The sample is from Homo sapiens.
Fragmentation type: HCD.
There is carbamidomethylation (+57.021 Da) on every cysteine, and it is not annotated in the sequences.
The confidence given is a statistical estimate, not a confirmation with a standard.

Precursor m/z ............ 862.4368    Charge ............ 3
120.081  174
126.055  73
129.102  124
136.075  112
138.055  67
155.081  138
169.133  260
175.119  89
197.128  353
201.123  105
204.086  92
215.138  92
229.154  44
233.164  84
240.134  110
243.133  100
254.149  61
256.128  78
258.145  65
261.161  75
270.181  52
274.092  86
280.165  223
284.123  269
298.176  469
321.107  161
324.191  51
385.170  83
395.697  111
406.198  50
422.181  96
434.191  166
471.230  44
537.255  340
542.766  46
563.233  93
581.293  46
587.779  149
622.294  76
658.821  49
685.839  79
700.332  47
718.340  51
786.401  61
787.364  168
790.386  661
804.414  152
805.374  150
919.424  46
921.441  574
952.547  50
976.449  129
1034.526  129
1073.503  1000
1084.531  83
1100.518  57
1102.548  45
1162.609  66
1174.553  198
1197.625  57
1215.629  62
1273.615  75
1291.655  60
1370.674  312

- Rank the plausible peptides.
  DIVM(+15.99)TQTPLSLPVTPGEPASISCR
Posterior probability: 0.99

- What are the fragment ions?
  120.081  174 ?
126.055  73 ?
129.102  124 ?
136.075  112 ?
138.055  67 ?
155.081  138 int. PG
169.133  260 int. PV-CO
175.119  89 y1
197.128  353 int. PV
201.123  105 a2
204.086  92 ?
215.138  92 ?
229.154  44 ?
233.164  84 ?
240.134  110 ?
243.133  100 ?
254.149  61 ?
256.128  78 int. TPG
258.145  65 ?
261.161  75 ?
270.181  52 ?
274.092  86 ?
280.165  223 int. PLS-H2O
284.123  269 int. PGE
298.176  469 int. PLS
321.107  161 ?
324.191  51 ?
385.170  83 int. TPGE
395.697  111 y7++
406.198  50 ?
422.181  96 y3
434.191  166 ?
471.230  44 ?
537.255  340 y10++
542.766  46 ?
563.233  93 ?
581.293  46 int. PVTPGE
587.779  149 y11++
622.294  76 y5
658.821  49 ?
685.839  79 y13++
700.332  47 ?
718.340  51 ?
786.401  61 y22+++
787.364  168 b7-H2O
790.386  661 y7
804.414  152 ?
805.374  150 b7
919.424  46 y8
921.441  574 ?
952.547  50 ?
976.449  129 y9
1034.526  129 ?
1073.503  1000 y10
1084.531  83 b10-H2O
1100.518  57 ?
1102.548  45 b10
1162.609  66 ?
1174.553  198 y11
1197.625  57 b11-H2O
1215.629  62 b11
1273.615  75 y12
1291.655  60 ?
1370.674  312 y13